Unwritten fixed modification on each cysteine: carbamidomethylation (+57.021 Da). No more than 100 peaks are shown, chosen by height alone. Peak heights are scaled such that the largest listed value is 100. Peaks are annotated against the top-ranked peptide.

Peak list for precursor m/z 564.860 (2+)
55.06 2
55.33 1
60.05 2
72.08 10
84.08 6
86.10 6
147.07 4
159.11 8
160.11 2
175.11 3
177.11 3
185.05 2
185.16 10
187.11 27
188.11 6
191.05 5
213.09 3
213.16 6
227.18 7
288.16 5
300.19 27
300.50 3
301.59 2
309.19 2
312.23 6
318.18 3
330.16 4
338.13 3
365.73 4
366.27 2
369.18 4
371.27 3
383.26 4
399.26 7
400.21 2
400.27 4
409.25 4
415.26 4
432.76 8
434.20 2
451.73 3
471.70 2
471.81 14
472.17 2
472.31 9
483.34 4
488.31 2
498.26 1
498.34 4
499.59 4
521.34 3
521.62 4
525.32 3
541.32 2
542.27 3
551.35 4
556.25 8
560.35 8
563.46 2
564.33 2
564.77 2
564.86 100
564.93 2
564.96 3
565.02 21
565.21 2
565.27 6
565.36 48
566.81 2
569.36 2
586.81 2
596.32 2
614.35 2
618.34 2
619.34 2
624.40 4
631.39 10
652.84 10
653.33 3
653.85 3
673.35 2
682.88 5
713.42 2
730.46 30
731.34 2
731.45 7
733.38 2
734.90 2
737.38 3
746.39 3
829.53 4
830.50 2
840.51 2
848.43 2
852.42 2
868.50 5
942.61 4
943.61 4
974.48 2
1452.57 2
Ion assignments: 560.35 [y5], 631.39 [y6 +A], 730.46 [y7 +V], 365.73 [y7 2+], 829.53 [y8 +V], 415.26 [y8 2+], 942.61 [y9 +L], 471.81 [y9 2+], 521.34 [y10 2+ +V], 187.11 [b2 +SV], 300.19 [b3 +L], 399.26 [b4 +V], 498.34 [b5 +V], 569.36 [b6 +A], 713.42 [b8 +GS], 551.35 [b6-H2O], 60.05 [a1], 159.11 [a2], 371.27 [a4], 564.86 [parent 2+], 185.16 [internal-VL-CO], 213.16 [internal-VL], 312.23 [internal-VLV], 383.26 [internal-LVVA], 72.08 [imm. V], 84.08 [imm. K-NH3], 86.10 [imm. L/I], 160.11 [a2 isotope], 400.27 [b4 isotope], 472.31 [y9 2+ isotope], 943.61 [y9 isotope]
Shortlist: {"SVLVVAGSLKR": "99%"}
Calculated mass: 1127.7026 Da
Share of listed intensity explained: 55%
Bond coverage: 7 of 10
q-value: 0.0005

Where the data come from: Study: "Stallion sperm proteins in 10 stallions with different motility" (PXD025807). Species sampled: Equus caballus. Conditions of this sample: material: spermatozoa; method: reversed-phase UHPLC, positive ESI, Q-TOF, auto MS/MS, label-free. Enzyme used for proteolysis: trypsin. The fragmentation method was CID.